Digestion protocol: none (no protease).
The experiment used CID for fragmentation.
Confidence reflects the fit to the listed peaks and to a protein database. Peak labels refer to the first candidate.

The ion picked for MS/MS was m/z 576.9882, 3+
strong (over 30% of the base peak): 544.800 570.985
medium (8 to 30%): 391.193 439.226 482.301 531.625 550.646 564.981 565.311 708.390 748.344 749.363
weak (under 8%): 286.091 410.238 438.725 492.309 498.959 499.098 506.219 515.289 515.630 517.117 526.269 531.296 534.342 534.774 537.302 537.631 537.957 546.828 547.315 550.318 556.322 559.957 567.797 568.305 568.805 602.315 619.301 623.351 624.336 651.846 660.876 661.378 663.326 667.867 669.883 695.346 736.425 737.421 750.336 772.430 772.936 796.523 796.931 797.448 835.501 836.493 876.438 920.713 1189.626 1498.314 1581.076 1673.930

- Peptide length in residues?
  Its length is 15 residues.

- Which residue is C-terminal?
  Residue: threonine (T).

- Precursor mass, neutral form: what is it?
  In daltons, 1727.943, from (m/z − 1.00728) × 3.

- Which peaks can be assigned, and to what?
  391.193 y3 | 506.219 y4 | 619.301 y5 | 748.344 y6 | 876.438 y7 | 438.725 y7^2 | 544.800 y9^2 | 602.315 y10^2 | 651.846 y11^2 | 708.390 y12^2 | 772.430 y13^2 | 669.883 b12^2 | 410.238 b4-17 | 623.351 b6-18 | 624.336 b6-17 | 736.425 b7-18 | 737.421 b7-17 | 835.501 b8-18 | 836.493 b8-17 | 482.301 b9-18^2 | 546.828 b10-18^2 | 547.315 b10-17^2 | 660.876 b12-18^2 | 661.378 b12-17^2 | 796.931 b14-17^2 | 570.985 precursor-18^3 | 439.226 y7^2 iso1 | 772.936 y13^2 iso1

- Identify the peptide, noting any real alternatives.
  QGKIVDLVKELDRDT
Match confidence: 0.99

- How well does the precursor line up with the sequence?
  That is an error of +0.6 ppm, since the calculated m/z is 576.9879.

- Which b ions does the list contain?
  b12.

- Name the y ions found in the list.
  y3, y4, y5, y6, y7, y9, y10, y11, y12 and y13.

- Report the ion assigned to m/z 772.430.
  Peak at m/z 772.430, assigned y13^2: the last 13 residues (KIVDLVKELDRDT), charge 2+.